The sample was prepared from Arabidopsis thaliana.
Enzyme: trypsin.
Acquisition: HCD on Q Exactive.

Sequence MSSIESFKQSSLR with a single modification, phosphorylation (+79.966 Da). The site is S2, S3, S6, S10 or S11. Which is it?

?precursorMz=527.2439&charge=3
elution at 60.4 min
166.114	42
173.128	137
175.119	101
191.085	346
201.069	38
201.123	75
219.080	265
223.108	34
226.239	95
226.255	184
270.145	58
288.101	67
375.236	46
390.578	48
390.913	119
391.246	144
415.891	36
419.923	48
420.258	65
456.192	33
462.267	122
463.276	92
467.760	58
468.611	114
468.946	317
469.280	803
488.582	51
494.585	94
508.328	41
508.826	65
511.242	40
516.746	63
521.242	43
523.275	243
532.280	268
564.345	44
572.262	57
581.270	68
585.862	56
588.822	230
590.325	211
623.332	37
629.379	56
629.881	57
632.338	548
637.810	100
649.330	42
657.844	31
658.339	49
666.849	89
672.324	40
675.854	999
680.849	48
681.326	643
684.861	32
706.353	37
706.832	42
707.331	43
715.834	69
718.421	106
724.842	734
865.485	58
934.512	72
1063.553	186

Agreement with y8^2 at 516.746, y9^2 at 581.270 and y10^2 at 637.810 is found for S6 but not for S3. S6, not S2, is consistent with b2 at 219.080, y10^2 at 637.810 and y11^2 at 681.326. Judged by y4 at 462.267, y5 at 590.325 and y6 at 718.421, the fit is to S6 and not to S10. S6 is the site: MSSIES[+79.9663]FKQSSLR.

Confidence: 0.99
Interpreted peaks:
mz,ion
173.13,int(SI-CO)
175.12,y1
191.09,a2
201.07,b2-H2O
201.12,int(SI)
219.08,b2
288.10,b3-H2O
375.24,y3
462.27,y4
467.76,y8-H3PO4^2
494.59,parent-H3PO4^3
516.75,y8^2
521.24,parent-H2O^3
532.28,y9-H3PO4^2
572.26,y9-H2O^2
581.27,y9^2
588.82,y10-H3PO4^2
590.33,y5
632.34,y11-H3PO4^2
637.81,y10^2
672.32,y11-H2O^2
675.85,y12-H3PO4^2
681.33,y11^2
715.83,y12-H2O^2
718.42,y6
724.84,y12^2
865.49,y7
934.51,y8-H3PO4
1063.55,y9-H3PO4